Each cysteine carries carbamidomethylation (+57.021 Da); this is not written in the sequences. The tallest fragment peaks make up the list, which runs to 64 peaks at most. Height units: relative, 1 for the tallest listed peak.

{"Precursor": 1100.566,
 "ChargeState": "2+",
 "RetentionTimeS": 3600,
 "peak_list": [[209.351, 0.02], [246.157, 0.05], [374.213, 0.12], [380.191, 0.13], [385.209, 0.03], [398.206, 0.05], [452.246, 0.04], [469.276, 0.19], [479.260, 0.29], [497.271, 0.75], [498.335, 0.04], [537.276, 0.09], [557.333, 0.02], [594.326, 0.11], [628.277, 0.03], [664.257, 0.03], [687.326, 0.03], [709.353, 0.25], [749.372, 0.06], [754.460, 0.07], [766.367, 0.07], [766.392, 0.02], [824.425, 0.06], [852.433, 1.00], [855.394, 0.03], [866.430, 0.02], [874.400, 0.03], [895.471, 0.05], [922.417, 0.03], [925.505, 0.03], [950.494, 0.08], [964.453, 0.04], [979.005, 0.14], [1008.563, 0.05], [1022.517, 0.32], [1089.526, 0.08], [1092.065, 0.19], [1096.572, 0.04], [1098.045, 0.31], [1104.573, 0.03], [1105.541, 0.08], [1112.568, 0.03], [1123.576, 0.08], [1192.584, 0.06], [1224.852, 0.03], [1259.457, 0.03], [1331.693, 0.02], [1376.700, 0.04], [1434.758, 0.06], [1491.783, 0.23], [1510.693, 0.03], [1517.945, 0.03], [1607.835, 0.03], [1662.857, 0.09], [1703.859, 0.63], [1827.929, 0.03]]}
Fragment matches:
  852.433 y16++
  497.271 b6
  1703.859 y16
  1022.517 y20++
  479.260 b6-H2O
  709.353 b8
  1491.783 y14
  1092.065 precursor-NH3++
  469.276 a6
  979.005 y19++
  380.191 b5-H2O
  374.213 y3
  594.326 b7
  537.276 y4
  950.494 y18++
  1123.576 y10
  766.367 b9
  1434.758 y13
  1192.584 b13
  824.425 y7
  1008.563 y9
  895.471 y8
  246.157 y2
  398.206 b5
  1376.700 b15
Possible peptides:
1. GVSGPVPN[Deamidated]GPTLDIASSLYQAR 0.99
PTMs: deamidation on N8
Elemental formula: C96H154N26O33
Monoisotopic mass: 2199.1172 Da
Explained intensity: 78%
Cleavages seen: 15 of 21
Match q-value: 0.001
Residues the ladder does not order: G1-V2, P10-L12, S16-L18, A21-R22

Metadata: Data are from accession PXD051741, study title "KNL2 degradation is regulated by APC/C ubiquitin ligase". The material is from Arabidopsis thaliana. GS-tagged KNL2 was affinity-purified on IgG magnetic beads from PSB-D cell extracts, separated by SDS-PAGE, and the gel lanes were sliced and digested in-gel with trypsin. Peptides were run on a C18 nanoLC coupled to a maXis plus UHR-QTOF with DDA and CID. Peptides were generated by digestion with trypsin. Spectra were acquired on maXis.